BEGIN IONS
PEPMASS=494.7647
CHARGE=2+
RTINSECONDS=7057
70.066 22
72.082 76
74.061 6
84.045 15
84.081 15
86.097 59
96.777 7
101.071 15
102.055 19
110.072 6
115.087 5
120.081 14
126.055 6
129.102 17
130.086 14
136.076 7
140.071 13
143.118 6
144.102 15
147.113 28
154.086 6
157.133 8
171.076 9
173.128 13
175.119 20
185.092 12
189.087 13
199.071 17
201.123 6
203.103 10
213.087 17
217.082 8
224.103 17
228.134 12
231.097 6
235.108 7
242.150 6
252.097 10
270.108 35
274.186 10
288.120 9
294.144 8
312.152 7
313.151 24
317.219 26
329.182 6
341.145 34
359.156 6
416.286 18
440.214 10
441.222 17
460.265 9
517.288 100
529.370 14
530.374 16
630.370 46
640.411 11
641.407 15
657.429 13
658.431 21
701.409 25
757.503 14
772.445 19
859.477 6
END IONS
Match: ESAALGWVR (confidence 99%)
Modifications: none
Elemental formula: C44H69N13O13
Intensity explained: 49%
Backbone bonds with an ion: 8 of 8
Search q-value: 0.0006
Peak annotations:
517.288 → y4
72.082 → imm V
86.097 → imm L/I
630.370 → y5
270.108 → b3-H2O
341.145 → b4-H2O
701.409 → y6
175.119 → y1
772.445 → y7
102.055 → a1
199.071 → b2-H2O
84.045 → imm E-H2O
189.087 → a2
274.186 → y2
288.120 → b3
460.265 → y3
217.082 → b2
359.156 → b4
242.150 → int ALG
859.477 → y8

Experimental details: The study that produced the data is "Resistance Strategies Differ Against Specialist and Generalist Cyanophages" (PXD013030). Protease: trypsin. Acquisition: HCD on Q Exactive.